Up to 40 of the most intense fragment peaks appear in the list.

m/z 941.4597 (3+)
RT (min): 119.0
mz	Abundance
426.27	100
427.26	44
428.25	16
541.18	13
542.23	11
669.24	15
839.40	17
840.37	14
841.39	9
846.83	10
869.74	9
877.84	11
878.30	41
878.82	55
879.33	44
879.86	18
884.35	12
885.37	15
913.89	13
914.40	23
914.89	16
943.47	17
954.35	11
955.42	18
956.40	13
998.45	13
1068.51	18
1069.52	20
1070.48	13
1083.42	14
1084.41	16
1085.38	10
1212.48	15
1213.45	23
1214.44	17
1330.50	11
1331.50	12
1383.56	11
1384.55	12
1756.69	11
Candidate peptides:
#1 LQQEAGSGILAPAGM[Oxidation]GLEEDGLQDPGPR (0.90)
Modifications: oxidation on M15
Elemental formula: C118H192N34O44S
Calculated mass: 2821.3552 Da
Mass error: +0.7 ppm
Matched intensity: 34%
Bond coverage: 10 of 27
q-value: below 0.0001
Protein match: Rab11 family-interacting protein 5 (Rab11fip5, Q6ZQ33)
Residues: 681-708
Observed mass: 2821.357 Da
Residues the ladder does not order: L1-I9, P12-L17, G21-L22, P25-R28
Peak assignments:
mz,ion
426.27,y4
541.18,y5
669.24,y6
839.40,y8
878.30,y17++
884.35,b9
913.89,y18++
954.35,y9
1068.51,b11
1083.42,y10
1212.48,y11

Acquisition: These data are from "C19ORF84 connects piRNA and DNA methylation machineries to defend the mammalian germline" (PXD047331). The sample analysed here came from Mus musculus. Digestion enzyme: trypsin. Fragmentation by HCD; spectra measured on Orbitrap Fusion Lumos. Low-resolution MS/MS; allow 0.5 m/z on fragment masses.